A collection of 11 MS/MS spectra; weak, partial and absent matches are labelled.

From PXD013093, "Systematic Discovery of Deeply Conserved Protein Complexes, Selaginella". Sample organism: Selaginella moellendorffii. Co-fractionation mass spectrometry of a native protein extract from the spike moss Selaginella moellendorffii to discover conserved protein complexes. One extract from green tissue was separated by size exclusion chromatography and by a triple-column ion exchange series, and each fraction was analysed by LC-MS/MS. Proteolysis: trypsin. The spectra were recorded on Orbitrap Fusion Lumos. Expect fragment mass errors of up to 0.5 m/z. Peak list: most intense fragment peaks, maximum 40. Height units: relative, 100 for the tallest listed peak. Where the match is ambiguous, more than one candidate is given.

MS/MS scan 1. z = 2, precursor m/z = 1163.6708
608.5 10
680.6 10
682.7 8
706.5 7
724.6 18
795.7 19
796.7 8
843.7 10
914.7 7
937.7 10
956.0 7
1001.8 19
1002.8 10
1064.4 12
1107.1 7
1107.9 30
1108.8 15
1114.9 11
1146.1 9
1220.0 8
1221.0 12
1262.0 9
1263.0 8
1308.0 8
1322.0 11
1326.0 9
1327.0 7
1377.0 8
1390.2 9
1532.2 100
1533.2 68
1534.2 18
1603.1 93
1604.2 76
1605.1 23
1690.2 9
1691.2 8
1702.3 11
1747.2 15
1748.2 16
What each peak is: 608.5 [y6], 706.5 [b7-H2O], 724.6 [b7], 795.7 [b8], 796.7 [b8 iso1], 937.7 [y9], 1107.1 [b11], 1107.9 [y11], 1108.8 [y11 iso1], 1220.0 [b12], 1221.0 [y12], 1322.0 [y13], 1390.2 [b14], 1532.2 [y15], 1533.2 [y15 iso1], 1603.1 [y16], 1604.2 [y16 iso1], 1702.3 [y17]
Rank 1: GILLLDVAPLTLGIETVGGVM(+15.99)TK
Chance of being right: 0.90
Chemical formula: C105H184N24O32S
Bonds covered: 8 of 22

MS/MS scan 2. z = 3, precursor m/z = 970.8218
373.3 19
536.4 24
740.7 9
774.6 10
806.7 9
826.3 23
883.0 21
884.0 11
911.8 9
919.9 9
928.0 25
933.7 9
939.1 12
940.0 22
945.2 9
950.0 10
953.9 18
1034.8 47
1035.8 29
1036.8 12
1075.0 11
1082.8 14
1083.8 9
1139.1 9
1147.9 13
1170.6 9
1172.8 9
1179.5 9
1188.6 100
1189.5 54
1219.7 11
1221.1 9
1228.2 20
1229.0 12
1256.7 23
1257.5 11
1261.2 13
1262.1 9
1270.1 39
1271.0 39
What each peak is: 373.3 [y3], 536.4 [y4], 740.7 [b7], 826.3 [b15 2+], 911.8 [y16-H2O 2+], 939.1 [b17 2+], 1034.8 [y9], 1035.8 [y9 iso1], 1075.0 [b20 2+], 1147.9 [y10], 1172.8 [b11], 1179.5 [b22-H2O 2+], 1228.2 [y22 2+], 1270.1 [b23 2+]
Rank 1: VIENANVIM(+15.99)ATYEDALLGDVQVYPEK
Chance of being right: 0.90
Chemical formula: C129H204N30O44S
Bonds covered: 9 of 25

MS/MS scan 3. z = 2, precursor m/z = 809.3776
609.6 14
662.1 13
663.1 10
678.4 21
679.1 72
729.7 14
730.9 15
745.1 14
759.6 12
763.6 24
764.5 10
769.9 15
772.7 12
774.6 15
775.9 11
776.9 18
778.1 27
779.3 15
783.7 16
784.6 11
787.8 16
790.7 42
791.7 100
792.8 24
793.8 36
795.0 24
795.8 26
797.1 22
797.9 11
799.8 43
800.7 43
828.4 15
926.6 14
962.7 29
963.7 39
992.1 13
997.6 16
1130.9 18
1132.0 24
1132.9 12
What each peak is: 662.1 [y6], 800.7 [prec-H2O 2+], 997.6 [y9]
Rank 1: SAIM(+15.99)TTAYTQDNTGK
Chance of being right: 0.90
Chemical formula: C66H108N18O27S
Bonds covered: 2 of 14

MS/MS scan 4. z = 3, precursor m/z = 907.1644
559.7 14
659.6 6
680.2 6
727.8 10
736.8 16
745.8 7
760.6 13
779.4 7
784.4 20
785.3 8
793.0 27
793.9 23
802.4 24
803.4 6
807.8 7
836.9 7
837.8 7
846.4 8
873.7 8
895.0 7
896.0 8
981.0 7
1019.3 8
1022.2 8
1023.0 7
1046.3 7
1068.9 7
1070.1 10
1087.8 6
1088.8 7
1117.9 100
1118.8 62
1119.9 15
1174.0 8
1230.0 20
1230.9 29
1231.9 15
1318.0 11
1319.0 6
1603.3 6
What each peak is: 559.7 [y11 2+], 736.8 [b14-H2O 2+], 745.8 [b14 2+], 760.6 [y8], 802.4 [b15 2+], 873.7 [y9], 981.0 [b18 2+], 1117.9 [y11], 1118.8 [y11 iso1], 1230.0 [b24-H2O 2+], 1230.9 [y12], 1231.9 [y12 iso1], 1318.0 [y13], 1319.0 [y13 iso1], 1603.3 [b15]
Rank 1: TKIELSSLTQTSISLPFITATADGPK
Chance of being right: 0.60

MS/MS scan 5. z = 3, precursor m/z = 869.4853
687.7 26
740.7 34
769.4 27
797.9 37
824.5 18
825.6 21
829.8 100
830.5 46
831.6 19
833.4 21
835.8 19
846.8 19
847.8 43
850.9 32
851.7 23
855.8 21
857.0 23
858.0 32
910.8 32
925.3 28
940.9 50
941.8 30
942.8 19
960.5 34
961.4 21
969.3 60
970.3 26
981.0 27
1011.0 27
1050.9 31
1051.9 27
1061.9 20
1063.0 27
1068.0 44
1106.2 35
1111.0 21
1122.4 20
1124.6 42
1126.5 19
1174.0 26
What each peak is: 829.8 [y16 2+], 833.4 [b15 2+ or b7-NH3], 925.3 [b17 2+], 960.5 [b18 2+], 1011.0 [b19 2+], 1068.0 [b20 2+], 1124.6 [b21 2+], 1174.0 [b22 2+]
Rank 1: EQRPLLIVAEDVDGEALATLIVNK
Chance of being right: 0.90
Chemical formula: C115H196N30O38
Bonds covered: 7 of 23

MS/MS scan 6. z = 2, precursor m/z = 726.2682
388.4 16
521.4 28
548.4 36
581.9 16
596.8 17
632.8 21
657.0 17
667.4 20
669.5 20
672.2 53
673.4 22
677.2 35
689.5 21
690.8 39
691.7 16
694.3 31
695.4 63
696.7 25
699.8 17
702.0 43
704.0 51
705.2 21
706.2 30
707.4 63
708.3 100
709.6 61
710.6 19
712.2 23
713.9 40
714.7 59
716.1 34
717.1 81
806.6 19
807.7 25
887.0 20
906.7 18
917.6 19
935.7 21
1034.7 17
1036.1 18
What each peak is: 388.4 [b3], 548.4 [y4], 677.2 [y5], 717.1 [prec-H2O 2+], 806.6 [y6], 935.7 [y7]
Rank 1: EEEEEEEEEDR
Chance of being right: 0.90
Chemical formula: C55H82N14O32
Bonds covered: 5 of 10

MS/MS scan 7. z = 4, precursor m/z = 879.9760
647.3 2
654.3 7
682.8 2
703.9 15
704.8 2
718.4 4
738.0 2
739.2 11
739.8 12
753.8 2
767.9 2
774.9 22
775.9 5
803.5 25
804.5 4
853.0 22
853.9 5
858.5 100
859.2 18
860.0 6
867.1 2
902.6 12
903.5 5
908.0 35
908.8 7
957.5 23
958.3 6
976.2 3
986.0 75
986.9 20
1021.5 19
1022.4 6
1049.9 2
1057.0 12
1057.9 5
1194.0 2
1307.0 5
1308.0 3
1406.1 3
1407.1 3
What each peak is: 703.9 [b14 2+], 739.2 [b15 2+], 908.0 [y17 2+], 957.5 [y18 2+], 1021.5 [y20 2+ or a10], 1057.0 [y21 2+]
Rank 1: AILLADMAHISGLVAAGVVPSPFDVADVVTTTTHK
Chance of being right: 0.60

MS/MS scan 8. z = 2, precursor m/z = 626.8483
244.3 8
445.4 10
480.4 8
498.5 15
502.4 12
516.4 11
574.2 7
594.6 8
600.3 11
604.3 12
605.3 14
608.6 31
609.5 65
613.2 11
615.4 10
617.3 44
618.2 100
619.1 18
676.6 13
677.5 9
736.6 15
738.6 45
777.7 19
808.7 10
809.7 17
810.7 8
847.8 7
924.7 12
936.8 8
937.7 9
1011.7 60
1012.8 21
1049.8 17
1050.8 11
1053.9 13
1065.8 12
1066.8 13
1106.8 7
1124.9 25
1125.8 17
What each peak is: 618.2 [prec-H2O 2+], 676.6 [y7], 777.7 [y8], 924.7 [y9], 1011.7 [y10], 1012.8 [y10 iso1], 1049.8 [b10], 1050.8 [b10 iso1], 1124.9 [y11], 1125.8 [y11 iso1]
Rank 1: KISFTGSTQVGK
Chance of being right: 0.99
Chemical formula: C55H93N15O18
Bonds covered: 6 of 11

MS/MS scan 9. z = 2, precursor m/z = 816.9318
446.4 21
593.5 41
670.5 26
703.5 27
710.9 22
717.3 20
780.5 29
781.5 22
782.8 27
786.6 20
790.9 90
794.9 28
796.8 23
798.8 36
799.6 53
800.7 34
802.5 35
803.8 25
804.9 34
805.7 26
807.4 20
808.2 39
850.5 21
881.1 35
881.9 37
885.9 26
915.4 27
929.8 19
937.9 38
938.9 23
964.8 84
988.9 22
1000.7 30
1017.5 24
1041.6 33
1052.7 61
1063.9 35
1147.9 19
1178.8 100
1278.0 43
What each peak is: 808.2 [prec-H2O 2+], 1000.7 [y9]
Rank 1: VTGLDFAEEQLALAR
Chance of being right: 0.90
Chemical formula: C72H117N19O24
Bonds covered: 1 of 14

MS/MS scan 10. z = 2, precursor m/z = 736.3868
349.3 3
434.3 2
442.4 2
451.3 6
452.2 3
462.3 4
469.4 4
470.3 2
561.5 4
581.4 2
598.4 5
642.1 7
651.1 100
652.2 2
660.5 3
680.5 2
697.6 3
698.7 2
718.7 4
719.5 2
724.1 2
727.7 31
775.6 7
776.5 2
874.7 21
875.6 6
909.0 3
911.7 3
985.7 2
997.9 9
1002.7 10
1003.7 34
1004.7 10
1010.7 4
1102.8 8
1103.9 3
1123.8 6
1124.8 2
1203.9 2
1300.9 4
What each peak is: 349.3 [y3], 451.3 [b5-H2O], 462.3 [y4], 469.4 [b5], 561.5 [y5], 581.4 [b6-NH3], 598.4 [b6], 642.1 [y12-H2O 2+], 651.1 [y12 2+], 660.5 [y6], 680.5 [b7-NH3], 697.6 [b7], 698.7 [b7 iso1], 727.7 [prec-H2O 2+], 775.6 [y7], 776.5 [y7 iso1], 874.7 [y8], 875.6 [y8 iso1], 911.7 [b9], 985.7 [y9-H2O], 1003.7 [y9], 1004.7 [y9 iso1], 1010.7 [b10], 1102.8 [y10], 1103.9 [y10 iso1], 1123.8 [b11], 1124.8 [b11 iso1], 1203.9 [y11], 1300.9 [y12]
Rank 1: GNPTVEVDVVLSDK
Chance of being right: 0.99
Chemical formula: C63H106N16O24
Bonds covered: 10 of 13

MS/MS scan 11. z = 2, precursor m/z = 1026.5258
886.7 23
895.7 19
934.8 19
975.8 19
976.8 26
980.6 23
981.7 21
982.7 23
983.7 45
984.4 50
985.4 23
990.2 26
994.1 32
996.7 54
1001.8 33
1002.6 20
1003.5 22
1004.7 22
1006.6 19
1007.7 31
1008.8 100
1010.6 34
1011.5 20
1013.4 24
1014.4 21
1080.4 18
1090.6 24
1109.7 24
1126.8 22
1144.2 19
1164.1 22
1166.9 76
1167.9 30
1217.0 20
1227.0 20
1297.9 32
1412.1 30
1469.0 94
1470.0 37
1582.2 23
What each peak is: 886.7 [b9], 895.7 [y8], 934.8 [y18 2+], 996.7 [y9], 1166.9 [y11], 1167.9 [y11 iso1], 1297.9 [y12], 1412.1 [y13], 1469.0 [y14], 1470.0 [y14 iso1]
Rank 1: ALTNAIGNMGLTDSYAQALK
Chance of being right: 0.90
Chemical formula: C88H146N24O30S
Bonds covered: 7 of 19